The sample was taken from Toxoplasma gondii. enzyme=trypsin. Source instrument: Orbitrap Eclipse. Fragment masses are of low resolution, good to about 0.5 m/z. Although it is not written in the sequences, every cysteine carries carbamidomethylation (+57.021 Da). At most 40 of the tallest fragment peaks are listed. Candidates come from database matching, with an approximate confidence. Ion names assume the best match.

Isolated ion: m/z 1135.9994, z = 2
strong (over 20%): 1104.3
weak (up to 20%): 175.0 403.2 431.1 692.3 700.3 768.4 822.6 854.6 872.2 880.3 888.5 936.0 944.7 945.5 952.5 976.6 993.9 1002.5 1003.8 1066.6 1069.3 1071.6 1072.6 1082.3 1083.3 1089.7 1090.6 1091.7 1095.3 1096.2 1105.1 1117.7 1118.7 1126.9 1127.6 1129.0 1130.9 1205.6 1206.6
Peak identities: 175.0 y1+ +R | 692.3 y7+ | 952.5 y9+ +LM[+15.9949] | 854.6 y16++ | 976.6 y18++ +ED | 1205.6 b11+ | 944.7 b9-NH3+ | 1126.9 p-H2O++ | 945.5 b9-NH3+ 13C | 1206.6 b11+ 13C
Rank 1: FGDEDAAVREDNLM[+15.9949]SGQTSGR
Estimated confidence: strong
Modified residues: oxidation on M14 | Mass error: -1.2 ppm | Intensity explained: 17% | From protein: Uncharacterized protein (TGME49_287220, S8GQZ4) | Protein positions: 152-172 | Observed mass: 2269.984 Da | Order not shown by the fragments: F1-D3, E4-D5, A6-D11, L13-M14, S15-G20